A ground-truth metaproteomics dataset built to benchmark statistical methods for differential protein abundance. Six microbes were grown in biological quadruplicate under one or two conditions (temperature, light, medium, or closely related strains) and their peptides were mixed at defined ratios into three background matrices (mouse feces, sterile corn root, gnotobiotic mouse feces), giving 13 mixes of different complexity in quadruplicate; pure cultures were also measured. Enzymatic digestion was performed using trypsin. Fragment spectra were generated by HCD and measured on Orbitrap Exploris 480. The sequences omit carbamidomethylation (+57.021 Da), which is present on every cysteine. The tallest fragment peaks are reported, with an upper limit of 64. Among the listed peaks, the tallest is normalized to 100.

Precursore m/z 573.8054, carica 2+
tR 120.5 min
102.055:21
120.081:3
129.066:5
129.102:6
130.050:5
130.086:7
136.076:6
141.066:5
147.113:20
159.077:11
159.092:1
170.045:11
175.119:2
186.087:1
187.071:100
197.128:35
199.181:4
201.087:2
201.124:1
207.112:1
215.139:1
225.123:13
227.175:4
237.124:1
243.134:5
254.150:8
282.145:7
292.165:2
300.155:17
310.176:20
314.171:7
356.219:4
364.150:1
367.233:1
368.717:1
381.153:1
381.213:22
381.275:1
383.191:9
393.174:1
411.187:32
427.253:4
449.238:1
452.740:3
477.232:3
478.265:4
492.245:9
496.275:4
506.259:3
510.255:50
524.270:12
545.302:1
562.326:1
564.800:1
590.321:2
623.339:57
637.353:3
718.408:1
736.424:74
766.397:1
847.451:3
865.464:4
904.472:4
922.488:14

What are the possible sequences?
[Gln->pyro-Glu]-QIGELIEAYK 99%

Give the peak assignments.
102.06 imm. E, 129.10 y1-H2O, 130.09 y1-NH3, 136.08 imm. Y, 147.11 y1, 159.08 GE-CO internal, 187.07 GE internal, 197.13 a2, 199.18 LI-CO internal, 201.09 EA internal, 207.11 b2-H2O, 215.14 EL-CO internal, 225.12 b2, 227.18 LI internal, 243.13 EL internal, 254.15 a3, 282.15 b3, 292.17 y2-H2O, 300.16 IGE internal, 310.18 y2, 314.17 IEA internal, 356.22 ELI internal, 364.15 EAY internal, 368.72 y6++, 381.21 y3, 383.19 a4, 393.17 b4-H2O, 411.19 b4, 427.25 LIEA internal, 452.74 y8-H2O++, 477.23 IEAY internal, 492.25 y4-H2O, 496.28 a5, 506.26 b5-H2O, 510.26 y4, 524.27 b5, 564.80 precursor-H2O++, 623.34 y5, 637.35 b6, 718.41 y6-H2O, 736.42 y6, 766.40 b7, 847.45 y7-H2O, 865.46 y7, 904.47 y8-H2O, 922.49 y8